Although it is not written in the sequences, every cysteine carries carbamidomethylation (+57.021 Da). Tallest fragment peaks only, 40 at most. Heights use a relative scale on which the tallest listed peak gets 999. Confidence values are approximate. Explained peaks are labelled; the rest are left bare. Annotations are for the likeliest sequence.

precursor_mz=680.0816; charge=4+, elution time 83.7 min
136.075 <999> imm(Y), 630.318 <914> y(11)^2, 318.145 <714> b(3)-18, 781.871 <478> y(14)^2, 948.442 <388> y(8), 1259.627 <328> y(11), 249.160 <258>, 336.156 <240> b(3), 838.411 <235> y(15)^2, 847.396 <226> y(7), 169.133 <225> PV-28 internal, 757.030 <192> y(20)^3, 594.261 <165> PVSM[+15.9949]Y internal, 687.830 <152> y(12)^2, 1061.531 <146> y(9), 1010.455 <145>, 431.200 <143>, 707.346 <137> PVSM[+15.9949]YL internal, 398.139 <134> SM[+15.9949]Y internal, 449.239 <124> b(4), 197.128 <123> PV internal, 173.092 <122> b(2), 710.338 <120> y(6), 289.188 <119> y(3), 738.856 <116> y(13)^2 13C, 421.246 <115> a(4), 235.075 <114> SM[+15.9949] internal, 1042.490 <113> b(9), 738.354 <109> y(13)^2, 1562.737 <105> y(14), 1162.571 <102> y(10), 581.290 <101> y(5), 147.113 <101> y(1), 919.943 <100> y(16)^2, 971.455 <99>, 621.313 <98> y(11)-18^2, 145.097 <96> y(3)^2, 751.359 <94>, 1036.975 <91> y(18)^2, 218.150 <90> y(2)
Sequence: ATYIPVSM[+15.9949]YLSTDPTLTHEYEAAK (0.99)
Modified residues: oxidation on M8
Calculated mass: 2716.2942 Da
Error: +1.1 ppm
Explained intensity: 91%
Cleavages seen: 19 of 23
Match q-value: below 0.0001
Protein match: Dense granule protein GRA12 (GRA12, S8GHD8)
Position in protein: 359-382
Neutral mass: 2716.297 Da

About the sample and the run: Material from Toxoplasma gondii ME49 was analysed. The sample: strain: ME49; extract: in-gel tryptic digest. Protease for the digest: trypsin. Acquisition was done on Orbitrap Eclipse.